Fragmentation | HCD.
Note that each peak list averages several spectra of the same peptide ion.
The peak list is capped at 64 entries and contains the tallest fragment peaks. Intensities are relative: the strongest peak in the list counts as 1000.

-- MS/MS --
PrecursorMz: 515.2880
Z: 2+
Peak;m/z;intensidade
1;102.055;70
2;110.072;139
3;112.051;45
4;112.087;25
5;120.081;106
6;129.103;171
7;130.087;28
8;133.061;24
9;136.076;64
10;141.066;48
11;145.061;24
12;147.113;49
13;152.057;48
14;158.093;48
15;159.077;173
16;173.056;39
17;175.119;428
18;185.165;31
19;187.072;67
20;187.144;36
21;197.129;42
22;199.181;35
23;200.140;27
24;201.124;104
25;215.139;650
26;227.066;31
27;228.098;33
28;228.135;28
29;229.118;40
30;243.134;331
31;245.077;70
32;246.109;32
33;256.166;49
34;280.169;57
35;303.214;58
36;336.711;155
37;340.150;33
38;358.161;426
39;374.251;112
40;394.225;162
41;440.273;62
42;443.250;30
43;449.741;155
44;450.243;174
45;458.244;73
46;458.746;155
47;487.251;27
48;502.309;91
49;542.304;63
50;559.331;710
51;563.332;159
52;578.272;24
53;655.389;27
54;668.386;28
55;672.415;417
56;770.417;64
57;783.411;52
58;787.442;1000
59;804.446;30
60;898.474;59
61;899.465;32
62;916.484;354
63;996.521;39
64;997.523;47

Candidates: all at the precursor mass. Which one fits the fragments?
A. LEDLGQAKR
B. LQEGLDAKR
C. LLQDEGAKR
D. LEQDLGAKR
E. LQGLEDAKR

A
Tally of matched b and y ions: 14 for A, 5 for B, 5 for C, 8 for D and 5 for E.

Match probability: 99%
Identified fragments:
175.119  y1
303.214  y2
374.251  y3
502.309  y4
559.331  y5
280.169  y5++
672.415  y6
336.711  y6++
787.442  y7
394.225  y7++
916.484  y8
458.746  y8++
243.134  b2
358.161  b3
158.093  y1-NH3
542.304  y5-NH3
655.389  y6-NH3
770.417  y7-NH3
898.474  y8-H2O
899.465  y8-NH3
449.741  y8-H2O++
340.150  b3-H2O
215.139  a2
200.140  internal-AK
201.124  internal-DL-CO
227.066  internal-ED-H2O
229.118  internal-DL
245.077  internal-ED
102.055  immonium E
112.087  immonium R-NH3
450.243  y8-H2O++ iso1